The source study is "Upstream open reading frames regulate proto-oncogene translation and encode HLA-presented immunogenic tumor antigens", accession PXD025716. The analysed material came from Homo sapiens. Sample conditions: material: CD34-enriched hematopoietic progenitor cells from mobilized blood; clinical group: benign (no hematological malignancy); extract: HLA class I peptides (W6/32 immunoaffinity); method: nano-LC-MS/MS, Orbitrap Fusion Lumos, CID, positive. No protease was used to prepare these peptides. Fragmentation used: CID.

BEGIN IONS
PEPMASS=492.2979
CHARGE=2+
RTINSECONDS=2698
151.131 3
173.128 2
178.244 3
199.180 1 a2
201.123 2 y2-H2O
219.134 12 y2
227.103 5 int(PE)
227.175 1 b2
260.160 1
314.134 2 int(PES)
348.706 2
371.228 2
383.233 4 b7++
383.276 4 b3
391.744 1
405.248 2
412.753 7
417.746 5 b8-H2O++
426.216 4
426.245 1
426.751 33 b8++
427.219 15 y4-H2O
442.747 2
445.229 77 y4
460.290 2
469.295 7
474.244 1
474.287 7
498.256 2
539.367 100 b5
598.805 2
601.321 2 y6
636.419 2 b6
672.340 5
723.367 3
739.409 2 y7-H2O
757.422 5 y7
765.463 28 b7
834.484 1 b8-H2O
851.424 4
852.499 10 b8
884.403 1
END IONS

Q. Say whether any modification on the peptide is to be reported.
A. None.

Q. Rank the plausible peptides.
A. LIRGVPESL, 99%

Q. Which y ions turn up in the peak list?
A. y2, y4, y6 and y7.

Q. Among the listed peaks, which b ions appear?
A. b2, b3, b5, b6, b7 and b8.

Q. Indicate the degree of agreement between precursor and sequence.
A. The theoretical value, m/z 492.2978, yields a relative error of +0.1 ppm.

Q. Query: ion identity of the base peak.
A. Peak at m/z 539.367, assigned b5: the first 5 residues (LIRGV), charge 1+.